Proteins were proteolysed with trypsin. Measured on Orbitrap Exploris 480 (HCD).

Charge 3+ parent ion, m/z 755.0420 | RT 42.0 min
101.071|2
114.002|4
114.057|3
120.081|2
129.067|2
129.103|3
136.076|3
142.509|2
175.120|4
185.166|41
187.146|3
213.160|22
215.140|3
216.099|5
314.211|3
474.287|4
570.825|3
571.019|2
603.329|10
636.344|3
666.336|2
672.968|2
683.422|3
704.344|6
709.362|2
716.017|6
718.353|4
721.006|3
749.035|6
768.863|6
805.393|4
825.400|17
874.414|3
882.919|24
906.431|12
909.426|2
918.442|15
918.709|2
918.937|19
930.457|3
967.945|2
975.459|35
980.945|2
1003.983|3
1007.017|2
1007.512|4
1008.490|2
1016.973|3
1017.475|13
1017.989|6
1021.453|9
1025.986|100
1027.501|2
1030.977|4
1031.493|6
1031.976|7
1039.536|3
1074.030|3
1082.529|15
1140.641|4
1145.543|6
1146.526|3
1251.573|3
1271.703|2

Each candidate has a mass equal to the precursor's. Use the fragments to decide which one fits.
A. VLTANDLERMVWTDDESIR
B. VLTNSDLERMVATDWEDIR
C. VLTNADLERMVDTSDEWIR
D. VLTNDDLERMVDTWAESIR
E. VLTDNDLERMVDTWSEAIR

Final answer: C, VLTNADLERMVDTSDEWIR. Ion types: b and y; matched: 12 for A, 8 for B, 18 for C, 7 for D and 6 for E.

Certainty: firm, 99%
Fragment matches: [(175.120, "y1"), (474.287, "y3"), (603.329, "y4"), (718.353, "y5"), (805.393, "y6"), (906.431, "y7"), (1021.453, "y8"), (1251.573, "y10"), (704.344, "y11^2"), (768.863, "y12^2"), (825.400, "y13^2"), (882.919, "y14^2"), (918.442, "y15^2"), (975.459, "y16^2"), (1025.986, "y17^2"), (1082.529, "y18^2"), (213.160, "b2"), (314.211, "b3"), (874.414, "y14-NH3^2"), (909.426, "y15-H2O^2"), (1016.973, "y17-H2O^2"), (1017.475, "y17-NH3^2"), (1074.030, "y18-NH3^2"), (185.166, "a2"), (749.035, "parent-H2O^3"), (187.146, "int LT-CO"), (215.140, "int LT"), (216.099, "int TN"), (918.937, "y15^2+i")]